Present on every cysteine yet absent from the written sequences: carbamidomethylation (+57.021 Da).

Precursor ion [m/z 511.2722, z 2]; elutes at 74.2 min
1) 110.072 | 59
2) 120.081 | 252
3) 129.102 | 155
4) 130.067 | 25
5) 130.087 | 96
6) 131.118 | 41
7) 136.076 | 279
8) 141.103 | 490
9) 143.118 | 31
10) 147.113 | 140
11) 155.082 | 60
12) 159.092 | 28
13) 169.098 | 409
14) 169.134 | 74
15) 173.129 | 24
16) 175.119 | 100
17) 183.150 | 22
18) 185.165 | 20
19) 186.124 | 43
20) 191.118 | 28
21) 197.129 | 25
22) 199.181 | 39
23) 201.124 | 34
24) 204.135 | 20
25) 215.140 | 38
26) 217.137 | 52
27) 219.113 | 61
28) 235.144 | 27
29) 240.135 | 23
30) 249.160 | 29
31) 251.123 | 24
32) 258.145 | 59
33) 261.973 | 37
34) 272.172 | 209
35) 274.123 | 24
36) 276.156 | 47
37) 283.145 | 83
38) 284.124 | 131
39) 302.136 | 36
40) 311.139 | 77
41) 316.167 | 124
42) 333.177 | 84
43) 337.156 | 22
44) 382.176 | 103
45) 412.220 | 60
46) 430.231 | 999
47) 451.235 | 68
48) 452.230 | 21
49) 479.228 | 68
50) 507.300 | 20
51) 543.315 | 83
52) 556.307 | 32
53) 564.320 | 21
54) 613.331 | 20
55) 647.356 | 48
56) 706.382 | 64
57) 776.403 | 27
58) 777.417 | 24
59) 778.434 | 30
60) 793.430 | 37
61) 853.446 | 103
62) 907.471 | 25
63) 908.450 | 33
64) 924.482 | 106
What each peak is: 147.113 (y1 +K), 276.156 (y2 +E), 333.177 (y3 +G), 430.231 (y4 +P), 543.315 (y5 +I), 706.382 (y6 +Y), 853.446 (y7 +F), 924.482 (y8 +A), 169.098 (b2 +PA), 316.167 (b3 +F), 479.228 (b4 +Y), 129.102 (y1-H2O), 130.087 (y1-NH3), 258.145 (y2-H2O), 412.220 (y4-H2O), 141.103 (a2), 451.235 (a4), 155.082 (internal-PG), 191.118 (internal-AF-CO), 219.113 (internal-AF), 283.145 (internal-FY-CO), 284.124 (internal-PGE), 311.139 (internal-FY), 382.176 (internal-AFY), 120.081 (imm F), 136.076 (imm Y)
Peptide candidates:
1. PAFYIPGEK - very strong, 99%
PTMs: none
Formula: C50H72N10O13
Calculated monoisotopic mass: 1020.5280 Da
Mass error: +1.8 ppm
Explained intensity: 75%
Cleavages seen: 8 of 8
Protein's organism: Bombyx mori
Precursor neutral mass: 1020.530 Da
Order taken from the database: none

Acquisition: Species sampled: Bombyx mori. Sample conditions: material: whole animal; time: pupa, day 3 post-pupation; stage: pupa. The protein sample was treated with trypsin for digestion. Fragment spectra were generated by HCD and measured on Orbitrap Exploris 480.